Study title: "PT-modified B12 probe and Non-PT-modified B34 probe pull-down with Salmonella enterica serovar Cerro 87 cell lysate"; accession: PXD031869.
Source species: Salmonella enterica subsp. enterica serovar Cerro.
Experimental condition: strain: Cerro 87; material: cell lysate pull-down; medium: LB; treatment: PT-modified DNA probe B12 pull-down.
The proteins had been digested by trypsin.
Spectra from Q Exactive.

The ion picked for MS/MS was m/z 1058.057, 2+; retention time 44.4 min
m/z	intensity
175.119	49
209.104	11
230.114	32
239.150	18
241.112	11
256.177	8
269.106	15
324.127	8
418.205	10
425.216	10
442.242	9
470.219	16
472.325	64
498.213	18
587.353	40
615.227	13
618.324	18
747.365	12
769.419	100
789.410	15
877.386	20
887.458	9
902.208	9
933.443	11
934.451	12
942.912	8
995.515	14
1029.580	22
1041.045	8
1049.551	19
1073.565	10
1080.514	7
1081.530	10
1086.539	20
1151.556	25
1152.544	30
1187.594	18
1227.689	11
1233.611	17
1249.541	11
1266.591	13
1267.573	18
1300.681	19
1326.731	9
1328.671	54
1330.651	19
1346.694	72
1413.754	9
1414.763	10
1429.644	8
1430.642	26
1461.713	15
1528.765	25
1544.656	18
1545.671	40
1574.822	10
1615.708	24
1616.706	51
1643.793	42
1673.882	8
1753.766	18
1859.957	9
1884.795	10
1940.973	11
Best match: VRGEVIDIFPAESDDIALR (prob. 99%)
Mods: none
Calculated mass: 2114.1008 Da
Intensity explained: 51%
Bond coverage: 12 of 18
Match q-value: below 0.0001
Precursor neutral mass: 2114.099 Da
Order not shown by the fragments: V1-R2, G3-E4, P10-E12, I16-L18
Fragment ions:
b7 769.419
y12 1346.694
y4 472.325
y12-H2O 1328.671
y1 175.119
b15 1643.793
y5 587.353
b14 1528.765
b9 1029.580
y10 1086.539
parent-NH3++ 1049.551
b2-NH3 239.150
y11 1233.611
y13 1461.713
y7 789.410
internal PAESDD 615.227
b18 1940.973
y14 1574.822
b13 isotope 1414.763
b4-NH3 425.216
y17 1859.957
b13 1413.754
b4 442.242
y15 1673.882
b2 256.177